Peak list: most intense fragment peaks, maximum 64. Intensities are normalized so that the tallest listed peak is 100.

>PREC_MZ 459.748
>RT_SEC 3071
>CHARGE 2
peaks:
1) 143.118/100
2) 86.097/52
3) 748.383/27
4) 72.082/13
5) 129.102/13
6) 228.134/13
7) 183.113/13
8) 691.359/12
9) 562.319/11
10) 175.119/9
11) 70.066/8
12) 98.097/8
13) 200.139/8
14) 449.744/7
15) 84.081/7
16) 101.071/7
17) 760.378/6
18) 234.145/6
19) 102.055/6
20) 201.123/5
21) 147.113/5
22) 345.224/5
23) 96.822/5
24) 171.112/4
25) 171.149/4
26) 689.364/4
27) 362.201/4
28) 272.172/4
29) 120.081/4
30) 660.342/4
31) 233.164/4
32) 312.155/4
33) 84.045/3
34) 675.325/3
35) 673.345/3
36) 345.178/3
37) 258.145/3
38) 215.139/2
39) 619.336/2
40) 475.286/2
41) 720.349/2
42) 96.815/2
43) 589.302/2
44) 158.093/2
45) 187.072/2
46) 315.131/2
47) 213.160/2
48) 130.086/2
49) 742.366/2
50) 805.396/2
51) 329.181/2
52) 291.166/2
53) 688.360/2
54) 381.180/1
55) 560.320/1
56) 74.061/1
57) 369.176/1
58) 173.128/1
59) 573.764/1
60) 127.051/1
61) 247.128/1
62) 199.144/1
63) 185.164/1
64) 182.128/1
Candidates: {"(+57.02)-LGESLQSK": "likely"}
Peak labels: immonium E-H2O 84.05; immonium K-NH3 84.08; immonium L/I 86.10; immonium Q 101.07; immonium E 102.06; y1-H2O 129.10; y1-NH3 130.09; a1 143.12; y1 147.11; b1 171.11; int. SL-CO 173.13; int. SL-H2O 183.11; int. GE 187.07; a2 200.14; int. SL 201.12; b2 228.13; y2 234.15; a3 329.18; y3-NH3 345.18; y3 362.20; y4 475.29; y5 562.32; y6-H2O 673.35; y6 691.36; y7 748.38

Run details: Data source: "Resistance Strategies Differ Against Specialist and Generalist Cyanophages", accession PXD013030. Conditions of this sample: organism: Synechococcus; treatment: cyanophage infection. Enzyme used for proteolysis: trypsin. Note that the data were acquired on Q Exactive with HCD fragmentation.